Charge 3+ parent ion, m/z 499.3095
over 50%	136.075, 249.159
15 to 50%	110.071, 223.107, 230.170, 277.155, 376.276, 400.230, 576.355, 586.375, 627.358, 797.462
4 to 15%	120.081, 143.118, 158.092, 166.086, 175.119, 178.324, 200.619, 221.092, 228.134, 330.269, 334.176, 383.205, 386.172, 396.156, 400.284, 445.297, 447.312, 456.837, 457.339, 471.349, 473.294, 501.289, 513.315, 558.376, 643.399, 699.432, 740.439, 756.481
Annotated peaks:
y1+ 175.119
y4+ 400.230
y4++ 200.619
y5+ 513.315
y6+ 627.358
y7+ 740.439
y8+ 797.462
b3+ 586.375
b5+ 756.481
y1-NH3+ 158.092
y4-NH3+ 383.205
a3+ 558.376
int. DK[TMT6plex]IG 643.399
whole tag 230.170
First choice: LDK[TMT6plex]IGLNLPAGR
Confidence in the match: 0.98
Mods: a TMT 6/10/11-plex tag on K3
Monoisotopic mass: 1494.9085 Da
Mass error: -1.2 ppm
Backbone bonds with an ion: 7 of 11
Precursor neutral mass: 1494.907 Da
Residues the ladder does not order: L1-K3, P9-G11

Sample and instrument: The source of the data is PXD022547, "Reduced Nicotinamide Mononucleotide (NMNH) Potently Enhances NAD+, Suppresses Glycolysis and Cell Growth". The analysed material came from Homo sapiens. Sample conditions: material: cultured cells. Proteolysis: trypsin. Setup: Orbitrap Fusion Lumos, HCD.